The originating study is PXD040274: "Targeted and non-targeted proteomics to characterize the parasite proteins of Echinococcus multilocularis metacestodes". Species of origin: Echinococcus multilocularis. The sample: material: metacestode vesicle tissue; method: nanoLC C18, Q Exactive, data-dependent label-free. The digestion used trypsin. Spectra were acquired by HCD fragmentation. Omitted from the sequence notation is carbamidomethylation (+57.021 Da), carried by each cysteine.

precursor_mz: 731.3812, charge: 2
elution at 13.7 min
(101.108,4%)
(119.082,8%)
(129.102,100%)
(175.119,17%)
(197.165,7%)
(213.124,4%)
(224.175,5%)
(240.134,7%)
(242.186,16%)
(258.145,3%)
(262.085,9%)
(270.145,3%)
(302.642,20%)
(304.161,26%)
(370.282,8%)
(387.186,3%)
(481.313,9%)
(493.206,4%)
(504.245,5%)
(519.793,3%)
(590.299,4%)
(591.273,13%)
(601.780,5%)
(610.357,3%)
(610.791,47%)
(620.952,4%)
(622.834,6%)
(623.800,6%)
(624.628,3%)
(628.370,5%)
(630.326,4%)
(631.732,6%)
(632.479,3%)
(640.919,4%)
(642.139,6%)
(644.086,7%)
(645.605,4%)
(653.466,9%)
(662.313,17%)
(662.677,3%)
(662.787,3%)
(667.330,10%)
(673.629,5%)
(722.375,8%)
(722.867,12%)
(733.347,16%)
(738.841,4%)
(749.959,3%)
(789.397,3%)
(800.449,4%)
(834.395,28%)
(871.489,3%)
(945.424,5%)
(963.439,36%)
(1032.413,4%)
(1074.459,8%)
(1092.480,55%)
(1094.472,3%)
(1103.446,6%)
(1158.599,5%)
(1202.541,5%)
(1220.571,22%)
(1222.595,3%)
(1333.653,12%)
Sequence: KLKEETAASAEER [99%]
Molecular formula: C60H104N18O24 | Precursor error: +0.5 ppm | Bond coverage: 11 of 12 | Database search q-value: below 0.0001 | Observed mass: 1460.748 Da | Order not fixed by the main ion series: A10-E11
Annotation: 101.108 is a1, 175.119 is y1, 224.175 is b2-H2O, 240.134 is internal KE-H2O, 242.186 is b2, 258.145 is internal KE, 304.161 is y2, 370.282 is b3, 387.186 is internal KEE, 481.313 is b4-H2O, 504.245 is y4, 591.273 is y5, 601.780 is y11-H2O++, 610.357 is b5-H2O, 610.791 is y11++, 628.370 is b5, 662.313 is y6, 667.330 is y12++, 722.375 is precursor-H2O++, 722.867 is precursor-NH3++, 733.347 is y7, 800.449 is b7, 834.395 is y8, 871.489 is b8, 945.424 is y9-H2O, 963.439 is y9, 1092.480 is y10, 1158.599 is b11, 1220.571 is y11, 1333.653 is y12